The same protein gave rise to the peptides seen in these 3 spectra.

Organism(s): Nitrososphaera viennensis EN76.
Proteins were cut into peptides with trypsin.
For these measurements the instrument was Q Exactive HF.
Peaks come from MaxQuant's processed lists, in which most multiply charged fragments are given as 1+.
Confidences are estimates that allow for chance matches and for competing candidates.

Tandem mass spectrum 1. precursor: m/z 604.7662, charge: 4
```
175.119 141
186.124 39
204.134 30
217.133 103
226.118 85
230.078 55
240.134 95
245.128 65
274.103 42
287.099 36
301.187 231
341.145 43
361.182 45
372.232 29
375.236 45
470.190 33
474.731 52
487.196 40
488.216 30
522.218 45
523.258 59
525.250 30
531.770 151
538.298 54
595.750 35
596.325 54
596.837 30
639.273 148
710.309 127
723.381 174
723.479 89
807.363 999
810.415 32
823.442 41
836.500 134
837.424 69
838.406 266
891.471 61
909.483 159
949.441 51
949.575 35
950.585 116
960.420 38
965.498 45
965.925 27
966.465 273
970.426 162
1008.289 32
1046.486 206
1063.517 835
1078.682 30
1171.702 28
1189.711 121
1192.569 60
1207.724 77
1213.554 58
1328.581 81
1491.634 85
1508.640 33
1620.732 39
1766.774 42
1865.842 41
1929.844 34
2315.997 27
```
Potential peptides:
#1 TGDNVYM(ox)KYN(deam)DKYPADYADR (prob. 95%)
Ions assigned:
```
175.119 141 y1
186.124 39 n/a
204.134 30 n/a
217.133 103 n/a
226.118 85 n/a
230.078 55 n/a
240.134 95 n/a
245.128 65 n/a
274.103 42 b3
287.099 36 internal-GDN
301.187 231 n/a
341.145 43 n/a
361.182 45 y3
372.232 29 n/a
375.236 45 n/a
470.190 33 b5-NH3
474.731 52 n/a
487.196 40 n/a
488.216 30 n/a
522.218 45 internal-KYN(deam)D
523.258 59 n/a
525.250 30 n/a
531.770 151 n/a
538.298 54 n/a
595.750 35 n/a
596.325 54 n/a
596.837 30 n/a
639.273 148 y5
710.309 127 y6
723.381 174 n/a
723.479 89 n/a
807.363 999 y7
810.415 32 n/a
823.442 41 n/a
836.500 134 n/a
837.424 69 n/a
838.406 266 n/a
891.471 61 n/a
909.483 159 n/a
949.441 51 n/a
949.575 35 n/a
950.585 116 n/a
960.420 38 n/a
965.498 45 n/a
965.925 27 n/a
966.465 273 n/a
970.426 162 y8
1008.289 32 n/a
1046.486 206 n/a
1063.517 835 n/a
1078.682 30 n/a
1171.702 28 n/a
1189.711 121 n/a
1192.569 60 n/a
1207.724 77 n/a
1213.554 58 y10
1328.581 81 y11
1491.634 85 y12
1508.640 33 n/a
1620.732 39 n/a
1766.774 42 y14
1865.842 41 y15-CH4SO
1929.844 34 y15
2315.997 27 n/a
```

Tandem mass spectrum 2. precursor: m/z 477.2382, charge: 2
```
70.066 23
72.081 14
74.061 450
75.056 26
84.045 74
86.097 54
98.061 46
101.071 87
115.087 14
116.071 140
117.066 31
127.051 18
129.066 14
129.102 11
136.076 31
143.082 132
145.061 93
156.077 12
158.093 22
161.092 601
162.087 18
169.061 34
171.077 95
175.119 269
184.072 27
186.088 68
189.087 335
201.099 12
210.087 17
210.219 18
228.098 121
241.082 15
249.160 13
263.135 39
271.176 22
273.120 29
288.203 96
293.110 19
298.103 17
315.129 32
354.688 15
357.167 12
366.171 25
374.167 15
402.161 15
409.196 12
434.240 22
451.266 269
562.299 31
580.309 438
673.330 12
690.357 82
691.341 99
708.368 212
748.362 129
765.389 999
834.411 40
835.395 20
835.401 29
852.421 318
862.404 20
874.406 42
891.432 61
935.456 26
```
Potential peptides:
#1 TSGQEYIR (prob. 99%)
Ions assigned:
```
70.066 23 n/a
72.081 14 n/a
74.061 450 a1
75.056 26 n/a
84.045 74 imm E-H2O
86.097 54 imm L/I
98.061 46 n/a
101.071 87 imm Q
115.087 14 n/a
116.071 140 n/a
117.066 31 internal-SG-CO
127.051 18 internal-SG-H2O
129.066 14 n/a
129.102 11 n/a
136.076 31 imm Y
143.082 132 n/a
145.061 93 internal-SG
156.077 12 n/a
158.093 22 y1-NH3
161.092 601 a2
162.087 18 n/a
169.061 34 n/a
171.077 95 b2-H2O
175.119 269 y1
184.072 27 n/a
186.088 68 internal-GQ
189.087 335 b2
201.099 12 n/a
210.087 17 n/a
210.219 18 n/a
228.098 121 b3-H2O
241.082 15 n/a
249.160 13 n/a
263.135 39 n/a
271.176 22 y2-NH3
273.120 29 internal-SGQ
288.203 96 y2
293.110 19 n/a
298.103 17 n/a
315.129 32 internal-GQE
354.688 15 y5²⁺
357.167 12 n/a
366.171 25 n/a
374.167 15 b4
402.161 15 internal-SGQE
409.196 12 n/a
434.240 22 y3-NH3
451.266 269 y3
562.299 31 y4-H2O
580.309 438 y4
673.330 12 n/a
690.357 82 y5-H2O
691.341 99 y5-NH3
708.368 212 y5
748.362 129 y6-NH3
765.389 999 y6
834.411 40 y7-H2O
835.395 20 y7-NH3
835.401 29 n/a
852.421 318 y7
862.404 20 n/a
874.406 42 n/a
891.432 61 n/a
935.456 26 n/a
```

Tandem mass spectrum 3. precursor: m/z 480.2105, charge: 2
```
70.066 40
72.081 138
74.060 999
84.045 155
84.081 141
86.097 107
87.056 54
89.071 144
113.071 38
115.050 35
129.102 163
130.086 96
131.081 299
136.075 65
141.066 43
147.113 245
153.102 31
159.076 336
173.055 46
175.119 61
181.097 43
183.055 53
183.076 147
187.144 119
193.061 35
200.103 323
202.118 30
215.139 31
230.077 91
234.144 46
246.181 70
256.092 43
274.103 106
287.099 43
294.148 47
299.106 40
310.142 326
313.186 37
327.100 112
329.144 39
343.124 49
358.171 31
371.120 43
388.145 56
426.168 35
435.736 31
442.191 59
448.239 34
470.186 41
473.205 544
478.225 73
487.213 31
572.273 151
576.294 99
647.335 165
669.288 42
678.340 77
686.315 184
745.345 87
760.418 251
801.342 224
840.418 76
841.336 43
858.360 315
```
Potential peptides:
#1 TGDNVYM(diox)K (prob. 90%)
Ions assigned:
```
70.066 40 n/a
72.081 138 imm V
74.060 999 a1
84.045 155 n/a
84.081 141 imm K-NH3
86.097 107 n/a
87.056 54 imm N
89.071 144 n/a
113.071 38 n/a
115.050 35 n/a
129.102 163 y1-H2O
130.086 96 y1-NH3
131.081 299 a2
136.075 65 imm Y
141.066 43 b2-H2O
147.113 245 y1
153.102 31 n/a
159.076 336 b2
173.055 46 internal-GD
175.119 61 n/a
181.097 43 n/a
183.055 53 n/a
183.076 147 n/a
187.144 119 n/a
193.061 35 n/a
200.103 323 n/a
202.118 30 n/a
215.139 31 n/a
230.077 91 internal-DN
234.144 46 n/a
246.181 70 n/a
256.092 43 b3-H2O
274.103 106 b3
287.099 43 internal-GDN
294.148 47 n/a
299.106 40 internal-YM(diox)-CO
310.142 326 y2
313.186 37 n/a
327.100 112 internal-YM(diox)
329.144 39 internal-DNV
343.124 49 n/a
358.171 31 n/a
371.120 43 b4-NH3
388.145 56 b4
426.168 35 internal-VYM(diox)
435.736 31 n/a
442.191 59 n/a
448.239 34 n/a
470.186 41 b5-NH3
473.205 544 y3
478.225 73 n/a
487.213 31 b5
572.273 151 y4
576.294 99 n/a
647.335 165 n/a
669.288 42 y5-NH3
678.340 77 n/a
686.315 184 y5
745.345 87 n/a
760.418 251 n/a
801.342 224 y6
840.418 76 n/a
841.336 43 y7-NH3
858.360 315 y7
```

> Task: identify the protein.
Uncharacterized protein (NVIE_016740, A0A060HS03).

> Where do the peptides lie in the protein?
TSGQEYIR (869-876), TGDNVYMK (1046-1053), TGDNVYMKYNDKYPADYADR (1046-1065).

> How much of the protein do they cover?
2% of the protein: 28 of 1202 residues.